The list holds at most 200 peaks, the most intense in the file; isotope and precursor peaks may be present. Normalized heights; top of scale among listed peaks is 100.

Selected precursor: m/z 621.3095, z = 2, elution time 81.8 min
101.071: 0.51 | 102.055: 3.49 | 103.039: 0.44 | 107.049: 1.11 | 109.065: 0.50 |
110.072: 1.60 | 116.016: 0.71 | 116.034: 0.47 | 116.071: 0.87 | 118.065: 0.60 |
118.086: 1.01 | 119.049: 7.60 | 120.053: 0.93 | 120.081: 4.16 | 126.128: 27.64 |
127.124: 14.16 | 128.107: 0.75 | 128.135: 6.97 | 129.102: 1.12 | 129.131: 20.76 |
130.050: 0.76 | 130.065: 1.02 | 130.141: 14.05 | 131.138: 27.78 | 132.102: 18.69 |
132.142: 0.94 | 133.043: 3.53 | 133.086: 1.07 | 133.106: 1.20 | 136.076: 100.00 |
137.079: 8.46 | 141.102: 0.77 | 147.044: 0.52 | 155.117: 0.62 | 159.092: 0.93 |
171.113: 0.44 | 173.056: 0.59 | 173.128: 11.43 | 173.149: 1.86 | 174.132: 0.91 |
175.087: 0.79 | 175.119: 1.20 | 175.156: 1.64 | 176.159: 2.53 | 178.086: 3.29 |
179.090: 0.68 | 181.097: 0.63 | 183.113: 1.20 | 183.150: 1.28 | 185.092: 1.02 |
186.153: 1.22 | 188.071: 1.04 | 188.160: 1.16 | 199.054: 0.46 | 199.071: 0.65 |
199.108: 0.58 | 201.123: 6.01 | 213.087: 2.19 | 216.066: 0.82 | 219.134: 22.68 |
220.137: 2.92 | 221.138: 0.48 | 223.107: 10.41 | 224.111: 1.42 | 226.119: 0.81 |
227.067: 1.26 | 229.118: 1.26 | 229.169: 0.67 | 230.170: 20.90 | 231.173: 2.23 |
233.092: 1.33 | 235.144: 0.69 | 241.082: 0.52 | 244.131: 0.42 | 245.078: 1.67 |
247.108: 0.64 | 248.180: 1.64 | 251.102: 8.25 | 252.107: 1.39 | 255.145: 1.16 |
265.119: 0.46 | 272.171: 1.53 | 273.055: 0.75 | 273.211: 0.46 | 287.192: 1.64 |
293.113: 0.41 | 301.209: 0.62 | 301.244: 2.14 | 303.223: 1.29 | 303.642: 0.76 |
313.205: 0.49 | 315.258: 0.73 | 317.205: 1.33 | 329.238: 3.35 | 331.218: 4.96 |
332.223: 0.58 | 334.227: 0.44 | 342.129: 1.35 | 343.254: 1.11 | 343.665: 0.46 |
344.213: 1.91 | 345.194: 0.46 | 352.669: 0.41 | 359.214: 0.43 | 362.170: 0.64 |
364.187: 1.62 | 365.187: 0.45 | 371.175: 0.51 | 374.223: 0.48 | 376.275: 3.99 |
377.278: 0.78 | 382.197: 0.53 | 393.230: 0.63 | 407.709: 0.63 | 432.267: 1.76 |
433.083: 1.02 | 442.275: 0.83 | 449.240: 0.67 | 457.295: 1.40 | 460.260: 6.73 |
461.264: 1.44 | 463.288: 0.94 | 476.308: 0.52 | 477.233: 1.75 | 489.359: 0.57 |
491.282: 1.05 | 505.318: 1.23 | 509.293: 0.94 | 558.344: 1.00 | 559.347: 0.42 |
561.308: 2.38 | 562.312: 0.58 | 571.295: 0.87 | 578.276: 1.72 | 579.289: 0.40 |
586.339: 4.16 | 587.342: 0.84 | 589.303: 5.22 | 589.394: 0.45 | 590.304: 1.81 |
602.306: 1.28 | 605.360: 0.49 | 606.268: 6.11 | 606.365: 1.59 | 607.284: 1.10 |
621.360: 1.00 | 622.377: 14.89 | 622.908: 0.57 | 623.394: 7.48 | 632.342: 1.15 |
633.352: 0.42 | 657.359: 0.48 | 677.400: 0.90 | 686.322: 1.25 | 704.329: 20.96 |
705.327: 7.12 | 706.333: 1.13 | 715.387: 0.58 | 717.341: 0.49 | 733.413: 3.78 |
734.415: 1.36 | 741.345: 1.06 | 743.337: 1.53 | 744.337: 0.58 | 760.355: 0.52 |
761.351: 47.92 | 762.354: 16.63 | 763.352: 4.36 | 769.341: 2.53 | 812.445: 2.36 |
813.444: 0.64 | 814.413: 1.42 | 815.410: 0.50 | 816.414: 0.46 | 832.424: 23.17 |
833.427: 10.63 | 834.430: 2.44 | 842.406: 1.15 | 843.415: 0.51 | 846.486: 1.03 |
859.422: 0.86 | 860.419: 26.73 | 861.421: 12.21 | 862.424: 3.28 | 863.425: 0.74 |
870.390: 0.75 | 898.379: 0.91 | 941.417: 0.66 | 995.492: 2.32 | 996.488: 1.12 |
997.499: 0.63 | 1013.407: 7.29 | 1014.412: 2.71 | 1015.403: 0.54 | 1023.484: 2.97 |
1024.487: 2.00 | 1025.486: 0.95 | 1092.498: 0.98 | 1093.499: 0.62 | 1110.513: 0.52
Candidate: [+229.1629]-TEEDGVYSL
Match confidence: 99%
Other candidates: none in contention
Calculated mass: 1240.6026 Da
Intensity explained: 74%
Cleavages seen: 8 of 8
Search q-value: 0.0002
Residues whose order the peaks leave open: none
Annotation:
* 102.055 = imm. E
* 126.128 = reporter
* 127.124 = reporter
* 128.135 = reporter
* 129.131 = reporter
* 130.141 = reporter
* 131.138 = reporter
* 132.102 = y1
* 132.142 = reporter iso1
* 136.076 = imm. Y
* 137.079 = imm. Y iso1
* 173.056 = internal DG
* 201.123 = y2-H2O
* 219.134 = y2
* 220.137 = y2 iso1
* 221.138 = y2 iso2
* 223.107 = internal YS-CO
* 224.111 = internal YS-CO iso1
* 227.067 = internal ED-H2O
* 230.170 = cleaved tag
* 231.173 = cleaved tag iso1
* 233.092 = internal YS-H2O
* 245.078 = internal ED
* 251.102 = internal YS
* 252.107 = internal YS iso1
* 303.223 = a1
* 331.218 = b1
* 332.223 = b1 iso1
* 364.187 = y3-H2O
* 365.187 = y3-H2O iso1
* 382.197 = y3
* 432.267 = a2
* 460.260 = b2
* 461.264 = b2 iso1
* 561.308 = a3
* 562.312 = a3 iso1
* 571.295 = b3-H2O
* 589.303 = b3
* 590.304 = b3 iso1
* 686.322 = b4-H2O
* 704.329 = b4
* 705.327 = b4 iso1
* 706.333 = b4 iso2
* 743.337 = b5-H2O
* 744.337 = b5-H2O iso1
* 761.351 = b5
* 762.354 = b5 iso1
* 763.352 = b5 iso2
* 832.424 = a6
* 833.427 = a6 iso1
* 834.430 = a6 iso2
* 842.406 = b6-H2O
* 843.415 = b6-H2O iso1
* 860.419 = b6
* 861.421 = b6 iso1
* 862.424 = b6 iso2
* 863.425 = b6 iso3
* 995.492 = a7
* 996.488 = a7 iso1
* 997.499 = a7 iso2
* 1023.484 = b7
* 1024.487 = b7 iso1
* 1025.486 = b7 iso2
* 1092.498 = b8-H2O
* 1093.499 = b8-H2O iso1
* 1110.513 = b8

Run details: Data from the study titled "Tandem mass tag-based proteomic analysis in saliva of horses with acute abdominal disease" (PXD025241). Sample origin: Equus caballus. Sample conditions: material: saliva; mixed conditions: acute abdominal disease and healthy horses with pooled internal standard. Protease for the digest: trypsin. Measurements were performed with Q Exactive Plus as the instrument.